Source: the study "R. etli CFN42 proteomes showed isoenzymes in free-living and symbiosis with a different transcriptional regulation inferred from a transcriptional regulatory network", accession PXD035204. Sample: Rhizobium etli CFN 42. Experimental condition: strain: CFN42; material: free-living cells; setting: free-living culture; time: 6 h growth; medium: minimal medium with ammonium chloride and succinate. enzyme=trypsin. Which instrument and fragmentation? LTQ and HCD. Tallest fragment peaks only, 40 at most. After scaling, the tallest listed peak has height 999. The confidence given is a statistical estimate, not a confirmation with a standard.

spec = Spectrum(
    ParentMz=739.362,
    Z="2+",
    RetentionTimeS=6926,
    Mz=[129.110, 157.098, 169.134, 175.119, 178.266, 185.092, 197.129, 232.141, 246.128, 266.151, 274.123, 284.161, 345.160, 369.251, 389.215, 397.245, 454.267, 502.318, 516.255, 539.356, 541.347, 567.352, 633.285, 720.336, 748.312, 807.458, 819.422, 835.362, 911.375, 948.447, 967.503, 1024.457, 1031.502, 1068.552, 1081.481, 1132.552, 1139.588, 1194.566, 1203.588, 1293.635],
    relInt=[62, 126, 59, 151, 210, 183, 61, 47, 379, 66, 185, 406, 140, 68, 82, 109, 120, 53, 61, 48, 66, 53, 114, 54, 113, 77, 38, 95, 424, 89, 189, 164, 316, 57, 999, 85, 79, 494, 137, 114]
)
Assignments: {"157.10": "a(2)", "169.13": "int. PV-CO", "175.12": "y(1)", "185.09": "b(2)", "197.13": "int. PV", "266.15": "b(3)-H2O", "284.16": "b(3)", "369.25": "a(4)", "389.22": "y(3)", "397.25": "b(4)", "454.27": "b(5)", "539.36": "a(6)", "567.35": "b(6)", "633.29": "y(5)", "748.31": "y(6)", "911.38": "y(7)", "1024.46": "y(8)", "1081.48": "y(9)", "1194.57": "y(10)", "1293.64": "y(11)"}
Hits:
1) SPVLGIYDEDVDR, probability 95%
Share of listed intensity explained: 62%
Backbone bonds with an ion: 9 of 12
Protein's organism: Rhizobium etli
Residues the ladder does not order: S1-P2, E9-D10, V11-D12
Apparently also in the isolation window: C[Carbamidomethyl]IATPDM[Oxidation]MPLVGR (2+, m/z 738.85): y(2) 232.14, b(2) 274.12, b(3) 345.16, y(5) 541.35, y(7) 819.42, y(9) 1031.50, y(10) 1132.55, y(11) 1203.59